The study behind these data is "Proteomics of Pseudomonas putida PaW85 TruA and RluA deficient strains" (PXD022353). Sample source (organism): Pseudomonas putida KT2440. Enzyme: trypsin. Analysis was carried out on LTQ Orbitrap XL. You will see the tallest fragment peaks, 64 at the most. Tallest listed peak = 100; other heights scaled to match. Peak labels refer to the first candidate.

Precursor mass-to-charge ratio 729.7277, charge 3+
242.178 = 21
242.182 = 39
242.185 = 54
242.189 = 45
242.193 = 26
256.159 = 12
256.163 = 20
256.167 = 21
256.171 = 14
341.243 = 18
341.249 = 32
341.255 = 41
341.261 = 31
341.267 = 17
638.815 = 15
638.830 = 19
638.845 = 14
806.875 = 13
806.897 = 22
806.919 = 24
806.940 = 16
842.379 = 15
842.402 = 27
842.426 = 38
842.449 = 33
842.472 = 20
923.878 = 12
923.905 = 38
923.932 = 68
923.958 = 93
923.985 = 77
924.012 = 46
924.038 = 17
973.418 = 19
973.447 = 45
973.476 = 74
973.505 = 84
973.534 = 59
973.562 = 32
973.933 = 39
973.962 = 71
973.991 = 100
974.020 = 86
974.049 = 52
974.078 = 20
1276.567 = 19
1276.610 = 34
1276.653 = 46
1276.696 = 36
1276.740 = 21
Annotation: 1276.65 y11, 638.83 y11²⁺, 806.92 y15²⁺, 842.43 y16²⁺, 923.96 y17²⁺, 973.51 y18²⁺, 242.19 b2, 341.26 b3
Peptide: LKVYAGAAHPHTAQQPQELK, probability 90%
Modifications: none; Intensity explained: 22%; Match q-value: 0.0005; Order taken from the database: L1-K2, G6-H9, P10-K20